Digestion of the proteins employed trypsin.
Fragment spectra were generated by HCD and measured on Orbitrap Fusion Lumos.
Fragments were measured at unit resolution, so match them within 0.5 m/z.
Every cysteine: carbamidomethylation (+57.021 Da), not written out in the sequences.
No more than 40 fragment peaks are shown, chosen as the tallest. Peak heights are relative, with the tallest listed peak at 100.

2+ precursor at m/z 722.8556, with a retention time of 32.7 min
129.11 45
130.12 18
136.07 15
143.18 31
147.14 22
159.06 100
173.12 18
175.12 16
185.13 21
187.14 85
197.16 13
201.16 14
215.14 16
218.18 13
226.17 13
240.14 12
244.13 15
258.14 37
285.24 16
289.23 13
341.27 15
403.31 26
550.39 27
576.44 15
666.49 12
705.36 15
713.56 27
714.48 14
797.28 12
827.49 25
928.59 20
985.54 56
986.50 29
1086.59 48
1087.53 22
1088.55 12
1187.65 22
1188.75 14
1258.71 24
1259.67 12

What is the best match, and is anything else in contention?
SVATTGTNYFNAAK, 0.99

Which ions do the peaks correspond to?
159.06 a2
187.14 b2
985.54 y9
1086.59 y10
129.11 y1-H2O
258.14 b3
986.50 y9 isotope
713.56 y6
550.39 y5
403.31 y4
827.49 y7
1258.71 y12
147.14 y1
1187.65 y11
1087.53 y10 isotope
928.59 y8
341.27 b4-H2O
136.07 imm. Y
714.48 y6 isotope
201.16 y2-NH3
1188.75 y11 isotope
218.18 y2
289.23 y3
240.14 b3-H2O
1259.67 y12 isotope

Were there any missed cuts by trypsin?
Count: 0.